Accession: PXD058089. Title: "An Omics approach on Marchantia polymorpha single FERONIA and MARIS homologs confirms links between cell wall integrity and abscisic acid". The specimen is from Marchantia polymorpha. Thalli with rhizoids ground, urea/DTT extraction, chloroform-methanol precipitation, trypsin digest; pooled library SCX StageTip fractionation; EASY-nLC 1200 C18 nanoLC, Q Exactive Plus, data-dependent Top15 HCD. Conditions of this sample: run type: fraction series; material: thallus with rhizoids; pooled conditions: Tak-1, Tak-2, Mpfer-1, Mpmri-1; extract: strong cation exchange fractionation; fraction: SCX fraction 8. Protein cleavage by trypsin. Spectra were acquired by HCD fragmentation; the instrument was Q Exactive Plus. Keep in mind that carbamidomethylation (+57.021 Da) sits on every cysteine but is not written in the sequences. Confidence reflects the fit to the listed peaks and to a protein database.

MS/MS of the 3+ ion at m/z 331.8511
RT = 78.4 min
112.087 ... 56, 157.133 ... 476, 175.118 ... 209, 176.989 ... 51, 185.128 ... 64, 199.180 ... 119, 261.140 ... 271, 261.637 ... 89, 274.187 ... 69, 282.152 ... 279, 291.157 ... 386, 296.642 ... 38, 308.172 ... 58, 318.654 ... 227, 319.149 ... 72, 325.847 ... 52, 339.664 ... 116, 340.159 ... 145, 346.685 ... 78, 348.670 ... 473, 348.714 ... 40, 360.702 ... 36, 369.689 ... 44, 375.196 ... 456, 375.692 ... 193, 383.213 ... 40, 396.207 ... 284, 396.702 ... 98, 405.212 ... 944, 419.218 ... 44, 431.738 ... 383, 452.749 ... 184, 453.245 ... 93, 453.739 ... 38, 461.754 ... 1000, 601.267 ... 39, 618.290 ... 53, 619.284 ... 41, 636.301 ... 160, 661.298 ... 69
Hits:
#1 ALLDVGLVR with a calcium ion in place of two protons (+37.947 Da) (unlocalised) | good
Measured neutral mass: 992.531 Da
Fragment matches: R-NH3 immonium 112.087 | a2 157.133 | y1 175.118 | b2 185.128 | y2 274.187 | y8³⁺ 308.172 | parent-H2O³⁺ 325.847 | y6-H2O²⁺ 339.664 | y6-NH3²⁺ 340.159 | y6²⁺ 348.670 | y7-H2O²⁺ 396.207 | y7-NH3²⁺ 396.702 | y7²⁺ 405.212 | y8-H2O²⁺ 452.749 | y8-NH3²⁺ 453.245 | y8²⁺ 461.754